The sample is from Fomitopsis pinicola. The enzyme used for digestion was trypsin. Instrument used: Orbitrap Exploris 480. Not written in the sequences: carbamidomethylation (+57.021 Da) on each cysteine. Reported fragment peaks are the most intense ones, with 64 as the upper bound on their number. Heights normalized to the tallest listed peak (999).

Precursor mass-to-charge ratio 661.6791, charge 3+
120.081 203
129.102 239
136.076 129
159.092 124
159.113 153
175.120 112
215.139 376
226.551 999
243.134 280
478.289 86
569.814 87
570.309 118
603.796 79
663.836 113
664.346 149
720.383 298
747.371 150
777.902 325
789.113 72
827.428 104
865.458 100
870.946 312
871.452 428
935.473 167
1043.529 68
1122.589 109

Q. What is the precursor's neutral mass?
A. A neutral mass of 1982.015 Da follows from (m/z − 1.00728) × 3.

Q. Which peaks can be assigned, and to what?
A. y_1 175.120; y_3 478.289; y_5 664.346; y_6 827.428; y_9++ 569.814; y_11++ 663.836; y_12++ 720.383; y_13++ 777.902; y_15++ 870.946; y_16++ 935.473; b_2 243.134; a_2 215.139; immonium F 120.081; immonium Y 136.076; y_15++ isotope 871.452

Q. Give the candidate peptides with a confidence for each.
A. IESVDLSTPLTYADRFR, probability 99%

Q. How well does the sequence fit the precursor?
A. theoretical_mz=661.6776; error=+2.3 ppm.

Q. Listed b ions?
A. b2.

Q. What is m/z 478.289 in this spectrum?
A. The signal at m/z 478.289 is annotated y_3: the last 3 residues (RFR), charge 1+.